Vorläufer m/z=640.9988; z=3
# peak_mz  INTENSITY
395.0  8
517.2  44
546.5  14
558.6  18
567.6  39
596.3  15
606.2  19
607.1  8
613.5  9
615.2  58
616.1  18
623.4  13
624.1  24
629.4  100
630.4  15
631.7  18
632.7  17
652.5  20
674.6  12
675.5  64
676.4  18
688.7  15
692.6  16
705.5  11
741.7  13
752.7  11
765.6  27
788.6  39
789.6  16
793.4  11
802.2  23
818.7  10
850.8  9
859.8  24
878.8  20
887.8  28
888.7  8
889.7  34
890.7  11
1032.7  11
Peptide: ELLHQAPGWTIEQVDGK, confident
Precursor mass error: +0.2 ppm | Explained intensity: 54% | Cleavages seen: 8 of 16 | Observed mass: 1919.975 Da | Order not shown by the fragments: E1-A6, P7-W9, G16-K17
Peak annotations: y5 546.5, y6 675.5, y7 788.6, y7^2+ 395.0, y8 889.7, b6 692.6, b9 1032.7, b9^2+ 517.2, b10^2+ 567.6, b11^2+ 624.1, b12^2+ 688.7, b13^2+ 752.7, b14^2+ 802.2, b15^2+ 859.8, b6-H2O 674.6, b10-H2O^2+ or y10-NH3^2+ 558.6, b11-H2O^2+ or y11^2+ 615.2, y6 iso1 676.4, y8 iso1 890.7

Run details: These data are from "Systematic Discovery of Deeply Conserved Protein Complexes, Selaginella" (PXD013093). This one is from Selaginella moellendorffii. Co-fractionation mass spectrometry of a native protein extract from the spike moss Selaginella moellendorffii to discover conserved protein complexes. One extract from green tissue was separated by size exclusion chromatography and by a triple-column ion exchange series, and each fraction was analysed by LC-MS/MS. The peptides result from digestion with trypsin. Acquisition was done on Orbitrap Fusion Lumos. Fragment tolerance: 0.5 m/z.